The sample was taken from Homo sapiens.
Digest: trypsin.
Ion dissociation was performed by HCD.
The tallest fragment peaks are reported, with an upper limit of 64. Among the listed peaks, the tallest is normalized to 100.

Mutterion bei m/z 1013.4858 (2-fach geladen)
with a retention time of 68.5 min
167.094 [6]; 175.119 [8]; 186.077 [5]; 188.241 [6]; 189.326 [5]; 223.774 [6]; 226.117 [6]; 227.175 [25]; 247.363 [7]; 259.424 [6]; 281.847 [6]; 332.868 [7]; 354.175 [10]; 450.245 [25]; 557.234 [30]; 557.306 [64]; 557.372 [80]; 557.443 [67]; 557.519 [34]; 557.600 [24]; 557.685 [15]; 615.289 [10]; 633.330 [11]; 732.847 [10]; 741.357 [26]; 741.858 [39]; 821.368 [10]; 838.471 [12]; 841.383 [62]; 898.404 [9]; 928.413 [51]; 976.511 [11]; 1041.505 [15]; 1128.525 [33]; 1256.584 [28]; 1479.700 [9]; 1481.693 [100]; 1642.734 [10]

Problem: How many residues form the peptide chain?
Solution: Number of residues: 17.

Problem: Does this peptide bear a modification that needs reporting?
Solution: Yes (carbamidomethylation on C5).

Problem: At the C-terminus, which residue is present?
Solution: Arginine (R)

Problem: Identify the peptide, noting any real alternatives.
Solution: ILASC(cam)PQQSLSPENYYR
Probability correct: 99%

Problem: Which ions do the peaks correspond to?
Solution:
175.119	y1
226.117	int. PQ
227.175	b2
354.175	int. PQQ
615.289	y4
732.847	y12-NH3++
741.357	y12++
741.858	y12++ isotope
821.368	y13++
841.383	y6
928.413	y7
1041.505	y8
1128.525	y9
1256.584	y10
1481.693	y12

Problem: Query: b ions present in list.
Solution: b2.